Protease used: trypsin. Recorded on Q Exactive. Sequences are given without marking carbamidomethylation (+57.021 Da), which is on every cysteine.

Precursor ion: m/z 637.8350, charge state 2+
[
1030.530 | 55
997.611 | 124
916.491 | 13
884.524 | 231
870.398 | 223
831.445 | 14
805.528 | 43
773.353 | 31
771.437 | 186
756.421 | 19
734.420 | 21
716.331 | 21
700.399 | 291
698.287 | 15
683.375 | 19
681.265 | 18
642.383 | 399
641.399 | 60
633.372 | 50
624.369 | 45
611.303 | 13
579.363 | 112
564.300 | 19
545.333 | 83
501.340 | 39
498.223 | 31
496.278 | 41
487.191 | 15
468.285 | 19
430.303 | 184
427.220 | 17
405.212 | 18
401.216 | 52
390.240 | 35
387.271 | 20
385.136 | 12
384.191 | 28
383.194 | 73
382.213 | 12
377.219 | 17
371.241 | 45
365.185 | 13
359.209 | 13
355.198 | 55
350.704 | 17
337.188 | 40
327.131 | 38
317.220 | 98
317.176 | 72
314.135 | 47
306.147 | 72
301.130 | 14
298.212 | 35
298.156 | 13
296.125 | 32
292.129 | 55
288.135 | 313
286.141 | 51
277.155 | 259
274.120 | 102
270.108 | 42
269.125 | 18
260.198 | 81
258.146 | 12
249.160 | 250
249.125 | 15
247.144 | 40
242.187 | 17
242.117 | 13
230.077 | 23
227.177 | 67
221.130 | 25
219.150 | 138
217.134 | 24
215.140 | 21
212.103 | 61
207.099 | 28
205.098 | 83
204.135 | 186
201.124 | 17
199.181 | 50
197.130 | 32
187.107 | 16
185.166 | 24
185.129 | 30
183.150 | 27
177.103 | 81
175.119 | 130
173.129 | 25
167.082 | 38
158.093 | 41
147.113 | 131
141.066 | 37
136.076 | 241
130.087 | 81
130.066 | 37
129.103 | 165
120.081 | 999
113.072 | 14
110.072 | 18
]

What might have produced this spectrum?
FPNDNWALLGK
Estimated confidence: 99%

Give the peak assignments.
y1 (147.113) | y2 (204.135) | y3 (317.220) | y4 (430.303) | y5 (501.340) | y8 (916.491) | y9 (1030.530) | y10++ (564.300) | y1-H2O (129.103) | y1-NH3 (130.087) | y2-NH3 (187.107) | a2 (217.134) | internal ALL (298.212) | internal PND (327.131) | internal DNWA (487.191) | internal PNDNWA (698.287) | imm(F) (120.081)
Probably co-isolated: LYILAPSEIVR (2+), giving y1 (175.119) | b2 (277.155) | y3 (387.271) | b3 (390.240) | y6 (700.399) | y7 (771.437) | y8 (884.524) | y9 (997.611)